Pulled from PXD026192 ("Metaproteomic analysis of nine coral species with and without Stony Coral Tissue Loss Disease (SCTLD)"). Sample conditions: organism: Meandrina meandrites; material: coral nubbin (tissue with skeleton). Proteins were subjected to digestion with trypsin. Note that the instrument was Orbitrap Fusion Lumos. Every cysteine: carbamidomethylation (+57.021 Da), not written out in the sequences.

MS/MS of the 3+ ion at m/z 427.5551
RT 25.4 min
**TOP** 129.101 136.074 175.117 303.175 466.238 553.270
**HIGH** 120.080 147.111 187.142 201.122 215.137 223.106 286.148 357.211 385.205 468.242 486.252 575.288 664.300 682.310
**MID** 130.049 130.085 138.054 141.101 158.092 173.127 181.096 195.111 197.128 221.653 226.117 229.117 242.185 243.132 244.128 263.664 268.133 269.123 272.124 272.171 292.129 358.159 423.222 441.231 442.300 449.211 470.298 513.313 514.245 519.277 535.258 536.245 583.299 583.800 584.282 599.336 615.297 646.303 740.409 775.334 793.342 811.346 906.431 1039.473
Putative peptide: LKDLEESYQR [99%]
Mods: none; Molecular formula: C55H89N15O20; Calculated monoisotopic mass: 1279.6408 Da; Error: +2.1 ppm; Bonds covered: 9 of 9; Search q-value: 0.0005; Observed mass: 1279.643 Da
Assignments:
ion	m/z
imm(Y)	136.074
y1-NH3	158.092
y1	175.117
int DL-CO	201.122
int LE-CO	215.137
int DL	229.117
b2	242.185
int LE	243.132
int KD	244.128
y4-H2O++	268.133
y2-NH3	286.148
int YQ	292.129
y2	303.175
b3	357.211
int DLE	358.159
a4	442.300
y3-NH3	449.211
y3	466.238
b4	470.298
int KDLE	486.252
y4-H2O	535.258
y4-NH3	536.245
y4	553.270
y9++	584.282
b5	599.336
y5-H2O	664.300
y5	682.310
y6-H2O	793.342
y6	811.346
y7-H2O	906.431